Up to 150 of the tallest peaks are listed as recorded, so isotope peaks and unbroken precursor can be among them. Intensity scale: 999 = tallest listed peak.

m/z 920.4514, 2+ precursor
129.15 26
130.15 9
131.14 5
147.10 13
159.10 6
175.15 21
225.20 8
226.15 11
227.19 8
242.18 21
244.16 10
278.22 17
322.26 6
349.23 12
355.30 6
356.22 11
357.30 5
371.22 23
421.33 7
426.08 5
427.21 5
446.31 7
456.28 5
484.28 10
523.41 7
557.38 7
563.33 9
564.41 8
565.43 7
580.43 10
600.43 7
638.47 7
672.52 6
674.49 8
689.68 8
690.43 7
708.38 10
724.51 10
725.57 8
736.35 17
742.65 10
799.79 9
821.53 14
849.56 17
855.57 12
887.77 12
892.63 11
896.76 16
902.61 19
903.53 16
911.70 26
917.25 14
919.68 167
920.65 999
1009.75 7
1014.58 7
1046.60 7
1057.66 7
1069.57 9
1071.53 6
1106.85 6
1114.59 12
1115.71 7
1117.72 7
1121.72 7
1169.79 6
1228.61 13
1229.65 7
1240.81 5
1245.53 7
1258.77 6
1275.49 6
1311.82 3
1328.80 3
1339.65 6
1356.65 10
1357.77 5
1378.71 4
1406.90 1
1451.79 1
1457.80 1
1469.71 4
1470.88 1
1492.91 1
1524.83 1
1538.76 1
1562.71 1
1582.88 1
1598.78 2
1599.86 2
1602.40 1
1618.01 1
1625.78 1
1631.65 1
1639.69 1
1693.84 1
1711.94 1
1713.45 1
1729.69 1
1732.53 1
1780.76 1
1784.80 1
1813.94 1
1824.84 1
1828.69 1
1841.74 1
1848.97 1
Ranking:
1) LQELQNKEYECLAMK - very strong, 99%
Modifications: none
Molecular formula: C79H130N20O26S2
Calculated mass: 1838.8907 Da
Error: -1.3 ppm
Matched intensity: 14%
Backbone bonds with an ion: 10 of 14
Source protein: Centromere-associated protein E (Cenpe, Q6RT24)
Residues: 1521-1535
Order not shown by the fragments: L1-Q2, K7-E10
Labelled peaks:
129.15 y_1-H2O
911.70 parent-H2O++
371.22 b_3
242.18 b_2
278.22 y_2
147.10 y_1
1228.61 y_10
1114.59 y_9
349.23 y_3
1356.65 y_11
708.38 b_6-H2O
484.28 b_4
799.79 y_13++
225.20 b_2-NH3
1115.71 y_9 13C
1229.65 y_10 13C
638.47 b_10++
1339.65 y_11-NH3
456.28 a_4
1357.77 y_11 13C
1378.71 b_11
1469.71 y_12
1598.78 y_13
1599.86 y_13 13C
1451.79 y_12-H2O
1470.88 y_12 13C
1562.71 b_13
1693.84 b_14

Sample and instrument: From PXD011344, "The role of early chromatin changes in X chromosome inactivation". The sample under study is from Mus musculus. Sample details: strain: TX1072 female embryonic stem cell line or derived clone; material: embryonic stem cell nuclear extract; extract: anti-FLAG immunoprecipitation, on-bead digest. Proteins were cut into peptides with trypsin. The instrument was Orbitrap Fusion, and the fragmentation method was HCD. Fragment masses are of low resolution, good to about 0.5 m/z.